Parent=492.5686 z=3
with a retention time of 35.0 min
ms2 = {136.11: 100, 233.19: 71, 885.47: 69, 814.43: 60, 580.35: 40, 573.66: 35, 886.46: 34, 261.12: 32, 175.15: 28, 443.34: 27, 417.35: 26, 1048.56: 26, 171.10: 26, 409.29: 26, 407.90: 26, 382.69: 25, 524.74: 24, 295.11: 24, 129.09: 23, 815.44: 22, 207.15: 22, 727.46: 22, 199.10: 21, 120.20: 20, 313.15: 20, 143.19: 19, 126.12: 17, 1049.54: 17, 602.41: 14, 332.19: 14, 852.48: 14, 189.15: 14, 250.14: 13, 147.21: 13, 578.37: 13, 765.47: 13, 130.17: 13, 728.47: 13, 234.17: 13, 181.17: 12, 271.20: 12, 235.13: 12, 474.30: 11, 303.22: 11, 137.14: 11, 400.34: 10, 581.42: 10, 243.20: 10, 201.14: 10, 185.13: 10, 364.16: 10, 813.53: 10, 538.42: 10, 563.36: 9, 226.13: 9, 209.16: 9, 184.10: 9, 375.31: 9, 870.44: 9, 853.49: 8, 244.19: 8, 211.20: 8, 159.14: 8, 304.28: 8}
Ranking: {"ESNPYASFYNKR": 0.99}
Modified residues: none | Elemental formula: C66H94N18O21 | Error: -0.1 ppm | Share of listed intensity explained: 54% | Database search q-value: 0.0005 | Residues whose order the peaks leave open: E1-N3
Annotated peaks: F immonium at 120.20, Y immonium at 136.11, y1 at 175.15, a2 at 189.15, b2-H2O at 199.10, y3++ at 209.16, y2 at 303.22, b3-H2O at 313.15, b7++ at 375.31, y6++ at 407.90, y3 at 417.35, y7++ at 443.34, y8++ at 524.74, y9++ at 573.66, b10-H2O++ at 578.37, y4 at 580.35, y4 isotope at 581.42, y5 at 727.46, y5 isotope at 728.47, y6 at 814.43, y6 isotope at 815.44, y7 at 885.47, y7 isotope at 886.46, y8 at 1048.56, y8 isotope at 1049.54

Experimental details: Biological source: Flavobacterium sp. 316. Conditions of this sample: strain: DSM2064 (UW101); treatment: phosphate replete; dose: 1.4 mM KH2PO4; medium: Minimal A medium with glucose. Proteins were subjected to digestion with trypsin. These spectra were measured on Orbitrap Fusion ETD. MS2 resolution: low (0.5 m/z tolerance).